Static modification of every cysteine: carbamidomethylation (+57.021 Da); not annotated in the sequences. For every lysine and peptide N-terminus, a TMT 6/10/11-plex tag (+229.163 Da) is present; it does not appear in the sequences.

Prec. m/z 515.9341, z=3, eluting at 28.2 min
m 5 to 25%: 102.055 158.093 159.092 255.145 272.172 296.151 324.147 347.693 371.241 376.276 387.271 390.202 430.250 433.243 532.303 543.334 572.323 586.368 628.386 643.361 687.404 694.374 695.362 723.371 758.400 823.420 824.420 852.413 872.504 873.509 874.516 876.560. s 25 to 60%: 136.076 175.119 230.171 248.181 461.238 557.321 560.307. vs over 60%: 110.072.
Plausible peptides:
1. CAVYEHWVPR - 99%
Mods: only the fixed ones
Theoretical neutral mass: 1544.7761 Da
Mass error: +2.8 ppm
Cleavages seen: 9 of 9
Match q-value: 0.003
From protein: UDP-glucose 6-dehydrogenase (UGDH, O60701)
Residues: 196-205
Species: Homo sapiens
Precursor neutral mass: 1544.780 Da
Specificity: one end was not made by the enzyme
Labelled peaks:
175.119: y1
272.172: y2
371.241: y3
557.321: y4
694.374: y5
347.693: y5^2+
823.420: y6
390.202: b1
461.238: b2
560.307: b3
723.371: b4
852.413: b5
158.093: y1-17
255.145: y2-17
433.243: a2
824.420: a5
296.151: internal-HW-28
324.147: internal-HW
102.055: Imm-E
110.072: Imm-H
136.076: Imm-Y
159.092: Imm-W
230.171: intact tag

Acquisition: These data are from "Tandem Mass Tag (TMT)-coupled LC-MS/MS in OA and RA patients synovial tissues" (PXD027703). Species: Homo sapiens. The sample: run type: fraction series; material: synovial tissue; mixed groups: rheumatoid arthritis pools and osteoarthritis pools; extract: high pH reversed-phase peptide fraction. The digestion used trypsin. Instrument: Q Exactive (fragmentation by HCD).